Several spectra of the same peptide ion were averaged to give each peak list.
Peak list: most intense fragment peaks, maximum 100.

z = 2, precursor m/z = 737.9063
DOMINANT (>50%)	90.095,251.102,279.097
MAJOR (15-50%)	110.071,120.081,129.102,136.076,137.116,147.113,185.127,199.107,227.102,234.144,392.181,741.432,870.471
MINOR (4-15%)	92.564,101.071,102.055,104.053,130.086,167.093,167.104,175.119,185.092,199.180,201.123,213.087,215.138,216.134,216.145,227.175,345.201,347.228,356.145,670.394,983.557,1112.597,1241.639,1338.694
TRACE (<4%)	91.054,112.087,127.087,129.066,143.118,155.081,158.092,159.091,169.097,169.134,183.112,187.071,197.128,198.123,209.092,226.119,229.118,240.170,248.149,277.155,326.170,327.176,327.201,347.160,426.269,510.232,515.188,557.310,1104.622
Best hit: K[+8.0142]PEEIEALMVAAR[+10.0083]
Match confidence: 99%
Organism: Escherichia coli
Residues the ladder does not order: none
Matched peaks: 185.127 = y(1) | 870.471 = y(8) | 741.432 = y(7) | 1338.694 = y(12) | 983.557 = y(9) | 1112.597 = y(10) | 102.055 = immonium E | 1241.639 = y(11) | 670.394 = y(6) | 345.201 = b(3)-H2O | 104.053 = immonium M | 426.269 = y(4) | 557.310 = y(5) | 327.201 = y(3)

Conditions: Sample origin: Escherichia coli. The technique used to fragment the peptides was HCD.